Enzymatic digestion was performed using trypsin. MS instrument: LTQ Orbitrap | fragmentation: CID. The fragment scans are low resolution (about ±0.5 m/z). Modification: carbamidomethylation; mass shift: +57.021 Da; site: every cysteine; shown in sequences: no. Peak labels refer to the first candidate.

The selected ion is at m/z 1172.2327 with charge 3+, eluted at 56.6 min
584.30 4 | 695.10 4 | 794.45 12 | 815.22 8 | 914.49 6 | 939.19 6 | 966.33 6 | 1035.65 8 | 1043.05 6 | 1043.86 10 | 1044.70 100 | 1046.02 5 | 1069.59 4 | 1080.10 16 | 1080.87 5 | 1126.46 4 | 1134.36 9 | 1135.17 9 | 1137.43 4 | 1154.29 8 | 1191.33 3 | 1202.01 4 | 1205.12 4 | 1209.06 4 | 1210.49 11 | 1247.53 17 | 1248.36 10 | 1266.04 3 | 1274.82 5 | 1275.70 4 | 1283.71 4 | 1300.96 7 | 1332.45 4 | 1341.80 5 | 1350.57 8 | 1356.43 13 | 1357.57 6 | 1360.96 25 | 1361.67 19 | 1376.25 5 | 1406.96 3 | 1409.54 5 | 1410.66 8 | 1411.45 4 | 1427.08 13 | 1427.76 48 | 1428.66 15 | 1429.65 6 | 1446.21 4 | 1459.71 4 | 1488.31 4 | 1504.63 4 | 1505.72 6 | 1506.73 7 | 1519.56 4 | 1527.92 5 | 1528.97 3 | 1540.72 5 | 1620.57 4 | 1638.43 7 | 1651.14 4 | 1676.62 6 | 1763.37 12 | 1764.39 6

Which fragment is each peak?
695.10 b7, 794.45 b8, 914.49 y8, 966.33 b10, 1044.70 y19^2, 1080.10 y20^2, 1134.36 b23^2 or b12-18, 1154.29 b24-18^2 or b24-17^2, 1191.33 b13-18, 1210.49 y23^2, 1247.53 y11, 1248.36 y11 isotope, 1300.96 b26^2, 1332.45 y25^2, 1350.57 b27^2, 1356.43 b14, 1357.57 b14 isotope, 1360.96 y26^2, 1406.96 b28^2, 1409.54 b15-18, 1410.66 y27^2, 1427.76 b15, 1428.66 b15 isotope, 1446.21 y28^2, 1505.72 y13

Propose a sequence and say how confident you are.
SKGYSTAVGDEGGFAPNLGSNEEGFEVIIEAIEK
Conf.: 99%

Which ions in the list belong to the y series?
y8, y11, y13, y19, y20, y23, y25, y26, y27 and y28.

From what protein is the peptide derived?
Enolase (eno, A0A2T5IN80), residues 195 to 228.

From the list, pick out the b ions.
b7, b8, b10, b14, b15, b26, b27 and b28.

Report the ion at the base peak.
m/z 1044.70 is assigned as y19^2, that is, the last 19 residues (PNLGSNEEGFEVIIEAIEK), charge 2+.